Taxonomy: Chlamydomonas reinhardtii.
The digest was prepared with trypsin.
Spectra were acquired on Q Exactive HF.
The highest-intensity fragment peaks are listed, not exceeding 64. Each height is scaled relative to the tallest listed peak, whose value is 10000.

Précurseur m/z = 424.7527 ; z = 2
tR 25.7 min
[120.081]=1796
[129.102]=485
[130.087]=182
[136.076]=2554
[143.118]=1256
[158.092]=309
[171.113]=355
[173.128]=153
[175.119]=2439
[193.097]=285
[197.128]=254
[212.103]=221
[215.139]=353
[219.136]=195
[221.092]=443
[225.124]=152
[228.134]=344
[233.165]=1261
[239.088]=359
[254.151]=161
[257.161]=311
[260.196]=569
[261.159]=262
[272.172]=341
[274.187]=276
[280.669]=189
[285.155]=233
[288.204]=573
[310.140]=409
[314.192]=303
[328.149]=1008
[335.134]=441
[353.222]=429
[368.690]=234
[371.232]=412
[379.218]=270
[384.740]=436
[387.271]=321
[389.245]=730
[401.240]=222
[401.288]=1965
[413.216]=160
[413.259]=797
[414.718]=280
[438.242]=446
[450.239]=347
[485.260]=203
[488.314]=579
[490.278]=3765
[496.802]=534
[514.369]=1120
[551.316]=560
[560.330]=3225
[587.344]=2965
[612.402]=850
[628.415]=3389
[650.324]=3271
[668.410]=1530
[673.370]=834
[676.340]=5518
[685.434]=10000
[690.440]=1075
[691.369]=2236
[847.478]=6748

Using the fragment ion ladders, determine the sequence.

The precursor at m/z 424.7527 with charge 2+ has a neutral mass of 847.491 Da.

From the C-terminus, the y series, with water plus one proton (19.018) as its origin:
y1 175.119: +156.101 = R
y2 288.204: +113.085 = L/I
y3 401.288: +113.084 = L/I
y4 514.369: +113.081 = L/I
y5 628.415: +114.046 = N
y6 685.434: +57.019 = G
Delta (MH+ - last y): 163.06 = Y

b series, N-terminal residue first, counted from a proton (1.007):
b2 221.092: +220.085 = a mass that would fit G + Y
b3 335.134: +114.042 = N

The assignment is YGNILLR, and calculation gives its mass as 847.492 Da. Note that the steps do not separate L from I.

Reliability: confident, 99%
Annotation:
136.076 imm(Y)
158.092 y1-17
175.119 y1
193.097 a2
221.092 b2
285.155 int(GNI)
288.204 y2
335.134 b3
401.288 y3
514.369 y4
628.415 y5
668.410 y6-17
685.434 y6